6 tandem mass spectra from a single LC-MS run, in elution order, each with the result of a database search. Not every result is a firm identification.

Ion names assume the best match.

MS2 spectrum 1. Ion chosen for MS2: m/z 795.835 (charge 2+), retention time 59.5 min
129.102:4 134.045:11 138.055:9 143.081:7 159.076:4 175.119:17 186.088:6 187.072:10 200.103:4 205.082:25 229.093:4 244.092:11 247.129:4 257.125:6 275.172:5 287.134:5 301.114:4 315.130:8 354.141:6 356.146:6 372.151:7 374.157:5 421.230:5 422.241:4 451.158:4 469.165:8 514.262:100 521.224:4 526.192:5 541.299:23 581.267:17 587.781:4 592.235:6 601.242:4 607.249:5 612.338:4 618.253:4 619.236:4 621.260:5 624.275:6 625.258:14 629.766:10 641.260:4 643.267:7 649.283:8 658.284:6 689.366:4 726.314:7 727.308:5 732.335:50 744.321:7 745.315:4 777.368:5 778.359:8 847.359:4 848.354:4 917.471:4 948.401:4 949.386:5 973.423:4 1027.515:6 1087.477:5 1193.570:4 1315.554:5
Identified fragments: y1 = 134.05 | a2 = 159.08 | GAG internal = 186.09 | b2 = 187.07 | GAA internal = 200.10 | y2 = 205.08 | NGG internal = 229.09 | b3 = 244.09 | GGAA internal = 257.13 | a4 = 287.13 | GAGN(+0.98) internal = 301.11 | b4 = 315.13 | b5-H2O = 354.14 | b5 = 372.15 | b6-H2O = 469.17 | b7-H2O = 526.19 | y7 = 618.25 | b8-H2O = 625.26 | b8 = 643.27 | b9-H2O = 726.31 | b9 = 744.32 | y10 = 847.36 | y11 = 948.40 | b12 = 973.42 | b13 = 1087.48 | b16 = 1315.55
Suggested sequence: GEGAGN(+0.98)GVTGTANNGGAAD
Probability correct: 98%
Theoretical neutral mass: 1589.6554 Da
Bond coverage: 11 of 18

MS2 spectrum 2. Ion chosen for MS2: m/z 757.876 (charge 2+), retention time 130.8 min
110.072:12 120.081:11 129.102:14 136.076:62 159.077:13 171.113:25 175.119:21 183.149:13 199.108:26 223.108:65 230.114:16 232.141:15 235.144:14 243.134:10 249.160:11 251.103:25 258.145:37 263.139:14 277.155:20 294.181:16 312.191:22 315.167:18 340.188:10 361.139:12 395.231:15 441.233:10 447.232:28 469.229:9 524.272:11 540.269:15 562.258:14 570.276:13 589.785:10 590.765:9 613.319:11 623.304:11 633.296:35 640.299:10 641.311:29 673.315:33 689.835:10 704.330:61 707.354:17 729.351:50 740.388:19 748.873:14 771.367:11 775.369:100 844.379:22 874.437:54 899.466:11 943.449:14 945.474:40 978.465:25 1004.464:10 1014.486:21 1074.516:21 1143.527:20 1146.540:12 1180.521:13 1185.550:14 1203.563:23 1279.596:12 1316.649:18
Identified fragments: a2 = 171.11 | y1 = 175.12 | b2 = 199.11 | y2 = 232.14 | LT(+27.99) internal = 243.13 | b3-H2O = 294.18 | b3 = 312.19 | PLT(+27.99) internal = 340.19 | b4 = 441.23 | y4 = 447.23 | PLT(+27.99)E internal = 469.23 | PLT(+27.99)EA internal = 540.27 | y5 = 562.26 | b5 = 570.28 | a6 = 613.32 | b6-H2O = 623.30 | y6 = 633.30 | b6 = 641.31 | y7 = 704.33 | y14 2+ = 707.35 | b7 = 740.39 | precursor-H2O 2+ = 748.87 | y8 = 775.37 | y9 = 874.44 | y10 = 945.47 | y11 = 1074.52 | y12-H2O = 1185.55 | y12 = 1203.56 | y13 = 1316.65
Suggested sequence: TPLT(+27.99)EAVAAADSQGR
Probability correct: 90%
Theoretical neutral mass: 1513.7373 Da
Bond coverage: 13 of 14

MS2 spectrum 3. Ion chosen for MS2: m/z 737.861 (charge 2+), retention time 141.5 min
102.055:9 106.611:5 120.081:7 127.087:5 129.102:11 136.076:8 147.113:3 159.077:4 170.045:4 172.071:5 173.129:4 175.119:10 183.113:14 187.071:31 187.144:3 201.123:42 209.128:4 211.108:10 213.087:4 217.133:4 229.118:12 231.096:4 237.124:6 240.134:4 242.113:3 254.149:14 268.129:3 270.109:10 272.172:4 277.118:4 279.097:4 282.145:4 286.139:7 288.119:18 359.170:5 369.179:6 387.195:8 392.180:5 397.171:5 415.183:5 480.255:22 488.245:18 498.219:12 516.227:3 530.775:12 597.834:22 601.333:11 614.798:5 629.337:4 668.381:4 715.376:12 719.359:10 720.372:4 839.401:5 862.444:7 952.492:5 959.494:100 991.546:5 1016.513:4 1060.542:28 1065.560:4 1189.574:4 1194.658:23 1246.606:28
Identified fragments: a1 = 102.06 | imm(F) = 120.08 | GE-CO internal = 159.08 | y1 = 175.12 | GE internal = 187.07 | a2 = 201.12 | b2-H2O = 211.11 | S(+27.99)P internal = 213.09 | b2 = 229.12 | ET internal = 231.10 | b3-H2O = 268.13 | GET-H2O internal = 270.11 | y2 = 272.17 | b3 = 286.14 | GET internal = 288.12 | PFN internal = 359.17 | y3 = 387.20 | b4-H2O = 397.17 | b4 = 415.18 | y8 2+ = 480.26 | y4 = 488.25 | b5-H2O = 498.22 | b5 = 516.23 | y9 2+ = 530.78 | y5 = 601.33 | y11-H2O 2+ = 614.80 | y6 = 715.38 | y7 = 862.44 | y8 = 959.49 | y9 = 1060.54 | y10 = 1189.57 | y11 = 1246.61
Suggested sequence: EVGETPFNITS(+27.99)PR
Probability correct: 85%
Other possibilities: EVGETPFNIT(+27.99)SPR (5%)
The fragments leave the site open.
Theoretical neutral mass: 1473.7100 Da
Bond coverage: 11 of 12

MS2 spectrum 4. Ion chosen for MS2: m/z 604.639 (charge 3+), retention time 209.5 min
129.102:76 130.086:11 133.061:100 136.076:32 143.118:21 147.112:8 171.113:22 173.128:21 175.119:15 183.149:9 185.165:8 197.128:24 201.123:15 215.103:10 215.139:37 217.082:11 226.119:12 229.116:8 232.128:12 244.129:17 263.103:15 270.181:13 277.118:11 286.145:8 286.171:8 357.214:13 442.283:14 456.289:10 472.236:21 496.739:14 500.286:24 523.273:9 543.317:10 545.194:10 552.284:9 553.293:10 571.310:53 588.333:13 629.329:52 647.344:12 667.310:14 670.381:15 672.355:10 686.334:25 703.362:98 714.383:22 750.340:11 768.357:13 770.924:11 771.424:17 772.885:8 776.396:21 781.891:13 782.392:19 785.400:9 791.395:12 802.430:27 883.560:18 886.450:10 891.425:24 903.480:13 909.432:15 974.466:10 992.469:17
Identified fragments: -
Suggested sequence: not identified

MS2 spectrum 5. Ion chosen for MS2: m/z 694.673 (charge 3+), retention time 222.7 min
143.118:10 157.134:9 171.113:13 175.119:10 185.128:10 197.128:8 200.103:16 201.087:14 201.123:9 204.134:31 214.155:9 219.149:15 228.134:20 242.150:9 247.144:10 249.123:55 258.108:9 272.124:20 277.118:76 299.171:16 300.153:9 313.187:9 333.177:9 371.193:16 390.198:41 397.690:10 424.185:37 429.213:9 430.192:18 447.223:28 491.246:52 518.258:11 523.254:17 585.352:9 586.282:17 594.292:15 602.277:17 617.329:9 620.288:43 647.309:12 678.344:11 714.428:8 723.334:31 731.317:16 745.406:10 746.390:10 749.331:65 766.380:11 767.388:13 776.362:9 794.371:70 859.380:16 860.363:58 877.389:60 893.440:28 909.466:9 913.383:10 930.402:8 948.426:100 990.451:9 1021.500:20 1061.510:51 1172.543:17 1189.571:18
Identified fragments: VA-CO internal = 143.12 | LA-CO internal = 157.13 | VA internal = 171.11 | LA internal = 185.13 | AQ internal = 200.10 | AE internal = 201.09 | y1 = 204.13 | QL-CO internal = 214.16 | FV-CO internal = 219.15 | VQ internal = 228.13 | QL internal = 242.15 | FV internal = 247.14 | a2 = 249.12 | QE internal = 258.11 | AEA internal = 272.12 | b2 = 277.12 | AVQ internal = 299.17 | VAE internal = 300.15 | QLA internal = 313.19 | y2 = 333.18 | VAEA internal = 371.19 | y3 = 390.20 | b3 = 424.19 | y7-H2O 2+ = 430.19 | EFVA internal = 447.22 | y4 = 491.25 | b4 = 523.25 | y10-H2O 2+ = 586.28 | b5 = 594.29 | y5-H2O = 602.28 | y5 = 620.29 | b6 = 723.33 | y6-H2O = 731.32 | y6 = 749.33 | a7 = 766.38 | b7-H2O = 776.36 | b7 = 794.37 | y7-H2O = 859.38 | y7-NH3 = 860.36 | y7 = 877.39 | b8 = 893.44 | y8 = 948.43 | b9 = 1021.50 | y9 = 1061.51 | y10-NH3 = 1172.54 | y10 = 1189.57
Suggested sequence: FEFVAEAVQLAQEETGEK(+57.02)
Probability correct: 70%

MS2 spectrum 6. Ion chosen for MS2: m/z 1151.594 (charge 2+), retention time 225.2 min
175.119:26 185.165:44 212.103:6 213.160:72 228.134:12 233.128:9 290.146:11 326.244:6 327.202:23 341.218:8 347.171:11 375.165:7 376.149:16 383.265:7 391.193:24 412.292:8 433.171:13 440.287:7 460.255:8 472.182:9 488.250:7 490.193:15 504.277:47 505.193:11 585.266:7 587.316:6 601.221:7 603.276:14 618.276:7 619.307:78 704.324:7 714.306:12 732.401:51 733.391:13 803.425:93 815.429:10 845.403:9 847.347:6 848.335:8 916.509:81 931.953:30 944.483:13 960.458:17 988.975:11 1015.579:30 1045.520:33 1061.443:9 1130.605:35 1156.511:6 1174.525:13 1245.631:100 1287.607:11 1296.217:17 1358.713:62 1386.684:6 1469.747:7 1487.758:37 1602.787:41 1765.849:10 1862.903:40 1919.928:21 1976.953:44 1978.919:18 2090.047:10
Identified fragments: -
Suggested sequence: no reliable match

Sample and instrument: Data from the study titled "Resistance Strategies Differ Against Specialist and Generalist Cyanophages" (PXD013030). Experimental condition: organism: Synechococcus; treatment: cyanophage infection. Proteolysis was carried out with trypsin. For these measurements the instrument was Q Exactive and fragmentation was done by HCD.